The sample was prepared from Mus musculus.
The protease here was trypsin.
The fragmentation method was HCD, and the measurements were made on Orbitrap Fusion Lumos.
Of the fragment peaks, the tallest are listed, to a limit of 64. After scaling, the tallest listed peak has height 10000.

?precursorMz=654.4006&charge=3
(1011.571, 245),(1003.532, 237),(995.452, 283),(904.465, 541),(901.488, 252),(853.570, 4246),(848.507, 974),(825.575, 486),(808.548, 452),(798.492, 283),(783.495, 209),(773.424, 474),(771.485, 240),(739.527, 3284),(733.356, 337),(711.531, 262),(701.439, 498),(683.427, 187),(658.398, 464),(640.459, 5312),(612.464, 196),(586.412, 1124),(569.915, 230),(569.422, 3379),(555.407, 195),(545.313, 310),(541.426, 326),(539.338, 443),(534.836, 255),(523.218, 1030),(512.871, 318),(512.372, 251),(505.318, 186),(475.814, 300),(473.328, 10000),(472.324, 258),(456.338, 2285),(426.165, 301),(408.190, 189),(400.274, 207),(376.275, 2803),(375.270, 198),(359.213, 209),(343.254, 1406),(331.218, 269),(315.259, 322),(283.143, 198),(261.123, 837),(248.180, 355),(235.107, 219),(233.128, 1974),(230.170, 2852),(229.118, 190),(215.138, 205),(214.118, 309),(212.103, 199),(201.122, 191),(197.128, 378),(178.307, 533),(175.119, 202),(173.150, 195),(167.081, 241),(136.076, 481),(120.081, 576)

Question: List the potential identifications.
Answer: [TMT6plex]-ILIAVNPYFDIPK[TMT6plex]
Assignment confidence: almost certain
Next best: -

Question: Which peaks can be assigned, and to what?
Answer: 376.275: y1, 473.328: y2, 586.412: y3, 701.439: y4, 848.507: y5, 1011.571: y6, 343.254: b1, 456.338: b2, 569.422: b3, 640.459: b4, 739.527: b5, 853.570: b6, 683.427: y4-18, 315.259: a1, 541.426: a3, 612.464: a4, 711.531: a5, 825.575: a6, 201.122: internal DI-28, 212.103: internal NP, 214.118: internal VN, 229.118: internal DI, 233.128: internal PY-28, 261.123: internal PY, 408.190: internal PYF, 426.165: internal YFD, 523.218: internal PYFD, 733.356: internal PYFDIP, 120.081: Imm-F, 136.076: Imm-Y, 230.170: cleaved tag

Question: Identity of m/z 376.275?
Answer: Ion y1 is the peak at m/z 376.275: the last residue (K), charge 1+.